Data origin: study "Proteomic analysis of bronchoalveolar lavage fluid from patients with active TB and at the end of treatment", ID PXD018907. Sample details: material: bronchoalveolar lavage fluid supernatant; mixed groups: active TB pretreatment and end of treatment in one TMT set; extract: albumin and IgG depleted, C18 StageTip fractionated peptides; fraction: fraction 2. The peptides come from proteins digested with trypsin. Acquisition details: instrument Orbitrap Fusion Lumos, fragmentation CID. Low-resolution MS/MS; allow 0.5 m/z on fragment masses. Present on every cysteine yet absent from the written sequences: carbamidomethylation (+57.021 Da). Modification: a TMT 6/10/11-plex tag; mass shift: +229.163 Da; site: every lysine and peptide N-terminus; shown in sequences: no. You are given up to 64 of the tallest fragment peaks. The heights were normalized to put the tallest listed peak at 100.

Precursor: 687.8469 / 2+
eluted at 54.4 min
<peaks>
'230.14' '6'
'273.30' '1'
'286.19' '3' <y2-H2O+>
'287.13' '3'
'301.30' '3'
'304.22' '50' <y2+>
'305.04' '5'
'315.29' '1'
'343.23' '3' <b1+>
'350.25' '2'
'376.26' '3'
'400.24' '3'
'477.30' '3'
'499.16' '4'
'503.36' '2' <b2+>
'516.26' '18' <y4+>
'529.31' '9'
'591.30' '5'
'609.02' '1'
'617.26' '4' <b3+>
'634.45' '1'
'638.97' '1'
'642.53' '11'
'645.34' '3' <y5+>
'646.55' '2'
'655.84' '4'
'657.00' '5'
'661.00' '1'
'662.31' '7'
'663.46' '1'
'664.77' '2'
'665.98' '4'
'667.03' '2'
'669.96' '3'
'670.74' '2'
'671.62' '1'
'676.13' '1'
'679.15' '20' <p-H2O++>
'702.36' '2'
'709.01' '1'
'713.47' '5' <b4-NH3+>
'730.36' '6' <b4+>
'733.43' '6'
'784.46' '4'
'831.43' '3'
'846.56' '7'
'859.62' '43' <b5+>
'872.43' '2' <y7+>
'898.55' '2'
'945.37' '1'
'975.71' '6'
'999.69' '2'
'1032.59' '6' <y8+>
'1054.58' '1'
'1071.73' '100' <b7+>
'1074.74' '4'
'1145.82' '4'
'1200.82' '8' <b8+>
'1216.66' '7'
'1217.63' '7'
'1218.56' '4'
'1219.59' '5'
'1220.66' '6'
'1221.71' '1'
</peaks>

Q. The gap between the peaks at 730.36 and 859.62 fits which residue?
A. gap=129.26; residue=glutamate (E); residue mass=129.04

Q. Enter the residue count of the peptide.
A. Residue count: 9.

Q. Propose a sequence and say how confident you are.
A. LCNIEPDER
Confidence: almost certain

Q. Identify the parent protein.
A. Hepatocyte growth factor activator serine protease (HGFAC, Q04756), residues 277 to 285.

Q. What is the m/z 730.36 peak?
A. m/z 730.36 corresponds to b4+, i.e. the first 4 residues (LCNI), charge 1+.